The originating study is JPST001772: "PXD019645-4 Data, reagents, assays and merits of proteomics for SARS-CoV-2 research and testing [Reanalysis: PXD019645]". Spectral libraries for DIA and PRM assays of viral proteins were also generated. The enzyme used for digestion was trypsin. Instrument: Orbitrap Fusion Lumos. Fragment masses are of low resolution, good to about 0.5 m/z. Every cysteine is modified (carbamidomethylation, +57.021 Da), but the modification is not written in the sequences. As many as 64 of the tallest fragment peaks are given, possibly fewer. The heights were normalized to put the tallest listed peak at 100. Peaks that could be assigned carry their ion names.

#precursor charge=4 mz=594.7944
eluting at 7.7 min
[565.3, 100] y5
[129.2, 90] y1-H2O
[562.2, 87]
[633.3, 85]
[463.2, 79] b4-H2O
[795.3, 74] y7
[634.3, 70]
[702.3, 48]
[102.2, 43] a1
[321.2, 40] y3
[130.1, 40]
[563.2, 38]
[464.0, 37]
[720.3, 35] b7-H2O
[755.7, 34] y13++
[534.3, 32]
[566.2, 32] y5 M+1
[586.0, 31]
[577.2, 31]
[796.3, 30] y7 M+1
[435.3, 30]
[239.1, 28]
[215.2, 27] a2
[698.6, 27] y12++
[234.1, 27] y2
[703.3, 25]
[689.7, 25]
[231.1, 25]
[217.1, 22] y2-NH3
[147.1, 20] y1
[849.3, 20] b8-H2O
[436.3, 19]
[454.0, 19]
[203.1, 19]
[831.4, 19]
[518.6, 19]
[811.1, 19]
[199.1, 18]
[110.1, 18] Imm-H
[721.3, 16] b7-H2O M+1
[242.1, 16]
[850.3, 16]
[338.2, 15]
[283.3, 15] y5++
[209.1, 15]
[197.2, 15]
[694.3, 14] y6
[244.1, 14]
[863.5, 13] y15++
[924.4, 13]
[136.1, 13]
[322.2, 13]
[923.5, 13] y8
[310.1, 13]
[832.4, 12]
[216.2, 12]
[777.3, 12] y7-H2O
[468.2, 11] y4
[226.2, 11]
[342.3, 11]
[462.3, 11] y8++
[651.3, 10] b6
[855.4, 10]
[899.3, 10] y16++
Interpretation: ELTHVASENETELKTEPFSSK
Probability: 99%
Elemental formula: C102H162N26O39
Error: -0.3 ppm
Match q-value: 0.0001
Precursor neutral mass: 2375.148 Da
Order not shown by the fragments: E1-V5, S7-E8, E10-L13